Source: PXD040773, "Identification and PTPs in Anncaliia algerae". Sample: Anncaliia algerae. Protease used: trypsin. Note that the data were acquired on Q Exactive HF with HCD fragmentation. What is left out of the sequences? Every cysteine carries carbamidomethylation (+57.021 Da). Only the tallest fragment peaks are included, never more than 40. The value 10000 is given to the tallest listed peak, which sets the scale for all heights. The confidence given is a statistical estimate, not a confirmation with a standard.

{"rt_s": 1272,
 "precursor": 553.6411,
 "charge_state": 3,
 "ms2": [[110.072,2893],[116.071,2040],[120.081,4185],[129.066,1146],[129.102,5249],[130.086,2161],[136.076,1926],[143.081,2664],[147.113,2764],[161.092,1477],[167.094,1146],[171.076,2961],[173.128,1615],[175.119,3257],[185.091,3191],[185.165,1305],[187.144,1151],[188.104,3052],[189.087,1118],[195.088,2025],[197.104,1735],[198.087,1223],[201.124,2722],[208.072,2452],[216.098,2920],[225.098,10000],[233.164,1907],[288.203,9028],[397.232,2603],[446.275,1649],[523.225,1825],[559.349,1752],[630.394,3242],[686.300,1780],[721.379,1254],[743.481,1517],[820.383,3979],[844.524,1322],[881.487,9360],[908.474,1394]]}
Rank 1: NTVDLGNTTIALGNKK, high, 90%
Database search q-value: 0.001; Protein's organism: Anncaliia algerae
Labelled peaks:
y1-H2O 129.102
y1-NH3 130.086
y1 147.113
a2 188.104
b2-H2O 198.087
b2 216.098
y4 446.275
y6 630.394
y7 743.481
y8 844.524